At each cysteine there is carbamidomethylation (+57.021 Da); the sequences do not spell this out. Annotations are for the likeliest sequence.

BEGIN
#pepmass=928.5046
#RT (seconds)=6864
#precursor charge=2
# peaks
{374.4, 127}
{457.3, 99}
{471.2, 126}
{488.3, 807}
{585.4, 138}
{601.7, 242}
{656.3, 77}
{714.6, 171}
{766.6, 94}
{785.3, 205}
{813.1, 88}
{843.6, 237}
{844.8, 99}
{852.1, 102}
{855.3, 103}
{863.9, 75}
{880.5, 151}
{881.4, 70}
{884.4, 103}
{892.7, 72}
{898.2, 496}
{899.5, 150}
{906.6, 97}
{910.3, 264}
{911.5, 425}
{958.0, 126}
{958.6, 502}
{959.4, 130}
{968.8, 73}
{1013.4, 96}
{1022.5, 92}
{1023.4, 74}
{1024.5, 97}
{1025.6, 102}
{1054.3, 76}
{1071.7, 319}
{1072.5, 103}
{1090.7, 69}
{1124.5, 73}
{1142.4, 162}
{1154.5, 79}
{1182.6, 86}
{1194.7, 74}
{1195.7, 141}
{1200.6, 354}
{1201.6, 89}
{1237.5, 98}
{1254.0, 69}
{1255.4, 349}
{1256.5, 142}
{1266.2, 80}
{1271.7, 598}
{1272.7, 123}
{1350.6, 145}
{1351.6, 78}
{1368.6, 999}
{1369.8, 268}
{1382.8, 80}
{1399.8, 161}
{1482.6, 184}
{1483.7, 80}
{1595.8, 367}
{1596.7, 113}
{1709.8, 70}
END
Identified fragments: y3 at 374.4, b4 at 457.3, y4 at 488.3, b5 at 585.4, b6 at 656.3, y6 at 714.6, b7 at 785.3, y7 at 843.6, b8-H2O at 880.5, y8 at 958.6, y8+i at 959.4, b9 at 1013.4, y9 at 1071.7, y9+i at 1072.5, b10-H2O at 1124.5, b10 at 1142.4, y10-H2O at 1182.6, y10 at 1200.6, y10+i at 1201.6, b11-H2O at 1237.5, b11 at 1255.4, b11+i at 1256.5, y11 at 1271.7, y11+i at 1272.7, b12-H2O at 1350.6, b12 at 1368.6, b12+i at 1369.8, y12-NH3 at 1382.8, y12 at 1399.8, b14 at 1595.8, b14+i at 1596.7, b15 at 1709.8
Rank 1: ITELQAEIDELININK
Match probability: 99%
Modified residues: none; Elemental formula: C81H138N20O29; Precursor error: +0.4 ppm; Explained intensity: 64%; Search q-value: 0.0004; From protein: GTPase-activating protein GYP5 (GYP5, Q12344); Position in protein: 850-865; Protein's organism: Saccharomyces cerevisiae; Observed mass: 1854.995 Da; Residues whose order the peaks leave open: I1-L4

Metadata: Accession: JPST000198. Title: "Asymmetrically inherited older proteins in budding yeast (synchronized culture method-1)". The sample was taken from Saccharomyces cerevisiae. Proteins were subjected to digestion with trypsin. The peptides were measured on LTQ Orbitrap. Fragments were measured at unit resolution, so match them within 0.5 m/z.